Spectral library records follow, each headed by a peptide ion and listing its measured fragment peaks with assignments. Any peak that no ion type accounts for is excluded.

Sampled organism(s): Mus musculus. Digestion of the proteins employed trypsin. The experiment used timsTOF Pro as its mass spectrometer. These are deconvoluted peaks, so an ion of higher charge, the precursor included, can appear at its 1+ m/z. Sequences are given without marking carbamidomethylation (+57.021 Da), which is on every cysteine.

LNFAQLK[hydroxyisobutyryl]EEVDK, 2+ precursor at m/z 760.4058
262.142 1 y_2
333.157 2 internal NFA
358.176 1 b_3-17
361.206 2 y_3
375.206 8 b_3
429.211 2 b_4-17
446.243 5 b_4
490.252 2 y_4
574.306 4 b_5
601.284 2 y_5-18
619.299 8 y_5
687.386 5 b_6
833.430 15 y_6
884.480 2 b_7-17
901.509 2 b_7
946.515 10 y_7
1030.558 1 b_8
1074.573 16 y_8
1141.585 1 b_9-18
1145.606 13 y_9
1258.673 2 b_10
1292.676 17 y_10
1406.720 5 y_11
1519.801 100 precursor
Match probability: 90%

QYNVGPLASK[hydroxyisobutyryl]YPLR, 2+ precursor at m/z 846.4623
385.256 19 y_3
389.144 21 b_3-17
406.174 18 b_3
488.218 10 b_4-17
505.241 28 b_4
545.235 20 b_5-17
548.321 18 y_4
562.264 24 b_5
700.899 12 y_12^2
755.376 11 b_7-17
762.453 14 y_5
849.481 24 y_6
920.522 29 y_7
1130.658 64 y_9
1187.682 100 y_10
1286.751 14 y_11
Match probability: 90%